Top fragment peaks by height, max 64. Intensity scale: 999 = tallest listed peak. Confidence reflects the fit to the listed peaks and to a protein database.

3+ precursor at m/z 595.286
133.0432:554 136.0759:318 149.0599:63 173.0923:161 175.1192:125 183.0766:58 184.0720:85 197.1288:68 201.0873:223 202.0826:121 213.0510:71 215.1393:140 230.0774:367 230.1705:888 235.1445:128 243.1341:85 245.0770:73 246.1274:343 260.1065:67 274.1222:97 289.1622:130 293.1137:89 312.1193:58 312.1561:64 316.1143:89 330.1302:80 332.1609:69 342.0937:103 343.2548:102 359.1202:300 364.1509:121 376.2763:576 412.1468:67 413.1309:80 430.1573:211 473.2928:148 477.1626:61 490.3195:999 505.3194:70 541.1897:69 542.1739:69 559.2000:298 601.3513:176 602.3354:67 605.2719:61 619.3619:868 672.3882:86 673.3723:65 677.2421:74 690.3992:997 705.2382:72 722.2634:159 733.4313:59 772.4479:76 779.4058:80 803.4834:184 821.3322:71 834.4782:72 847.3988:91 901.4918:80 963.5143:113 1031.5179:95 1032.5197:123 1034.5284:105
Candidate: NDEAEYVC[Carbamidomethyl]IAENK[TMT6plex]
Estimated confidence: confident
PTMs: carbamidomethylation on C8 and a TMT 6/10/11-plex tag on K13
Monoisotopic mass: 1782.8297 Da
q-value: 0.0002
Source protein: Neural cell adhesion molecule 1 (Ncam1, P13595)
Location: 281-293
Order taken from the database: N1-D2
Interpreted peaks: 133.0432 [imm(C(cam))], 136.0759 [imm(Y)], 173.0923 [internal-EA-CO], 183.0766 [internal-EA-H2O], 201.0873 [internal-EA], 202.0826 [a2+], 213.0510 [b2-NH3+], 230.0774 [b2+], 230.1705 [whole tag], 245.0770 [internal-DE], 246.1274 [internal-C[Carbamidomethyl]I-CO], 260.1065 [internal-VC[Carbamidomethyl]], 274.1222 [internal-C[Carbamidomethyl]I], 293.1137 [internal-EY], 312.1193 [internal-EAE-H2O], 316.1143 [internal-DEA], 330.1302 [internal-EAE], 342.0937 [b3-NH3+], 359.1202 [b3+], 364.1509 [internal-AEY], 376.2763 [y1+], 412.1468 [b4-H2O+], 413.1309 [b4-NH3+], 430.1573 [b4+], 473.2928 [y2-NH3+], 490.3195 [y2+], 541.1897 [b5-H2O+], 542.1739 [b5-NH3+], 559.2000 [b5+], 601.3513 [y3-H2O+], 602.3354 [y3-NH3+], 619.3619 [y3+], 672.3882 [y4-H2O+], 673.3723 [y4-NH3+], 690.3992 [y4+], 705.2382 [b6-NH3+], 722.2634 [b6+], 803.4834 [y5+], 821.3322 [b7+], 963.5143 [y6+]

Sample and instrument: The specimen is from Mus musculus. Experimental condition: material: spinal cord, Triton X-100 insoluble fraction; extract: 0.5% Triton X-100 insoluble fraction. Proteins were subjected to digestion with trypsin. The data come from Orbitrap Fusion Lumos.